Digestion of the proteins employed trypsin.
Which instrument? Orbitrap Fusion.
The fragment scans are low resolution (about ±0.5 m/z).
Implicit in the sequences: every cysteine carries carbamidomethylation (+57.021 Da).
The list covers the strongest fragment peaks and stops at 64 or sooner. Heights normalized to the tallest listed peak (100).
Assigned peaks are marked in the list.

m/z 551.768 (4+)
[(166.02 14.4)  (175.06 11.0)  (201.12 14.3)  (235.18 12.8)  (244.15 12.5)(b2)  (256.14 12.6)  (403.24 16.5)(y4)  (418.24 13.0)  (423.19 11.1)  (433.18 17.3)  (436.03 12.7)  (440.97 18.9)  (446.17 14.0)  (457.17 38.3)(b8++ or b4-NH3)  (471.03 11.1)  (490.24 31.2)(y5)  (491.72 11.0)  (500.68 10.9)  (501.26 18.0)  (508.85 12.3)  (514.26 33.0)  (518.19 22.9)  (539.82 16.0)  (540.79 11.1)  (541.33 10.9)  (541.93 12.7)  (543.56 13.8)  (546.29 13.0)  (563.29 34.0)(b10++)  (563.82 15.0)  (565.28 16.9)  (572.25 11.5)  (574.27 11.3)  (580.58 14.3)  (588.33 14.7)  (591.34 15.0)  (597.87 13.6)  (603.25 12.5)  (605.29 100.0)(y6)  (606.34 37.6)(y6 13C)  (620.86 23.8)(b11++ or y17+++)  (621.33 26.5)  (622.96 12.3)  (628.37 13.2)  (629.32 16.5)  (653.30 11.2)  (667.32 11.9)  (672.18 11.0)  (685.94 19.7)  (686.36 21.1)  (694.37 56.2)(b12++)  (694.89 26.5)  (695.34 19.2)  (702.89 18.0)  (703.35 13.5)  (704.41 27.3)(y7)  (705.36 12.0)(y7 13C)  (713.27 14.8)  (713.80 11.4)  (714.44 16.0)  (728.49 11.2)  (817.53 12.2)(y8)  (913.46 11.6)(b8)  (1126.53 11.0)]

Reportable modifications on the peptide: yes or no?
Yes, it bears oxidation on M12.

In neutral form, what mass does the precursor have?
Taking the proton mass 1.00728 off the m/z and then multiplying by 4 gives 2203.043 Da.

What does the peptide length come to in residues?
Residues: 20.

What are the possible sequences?
- KDTETSNHLVDM[Oxidation]IVDSAGQK	high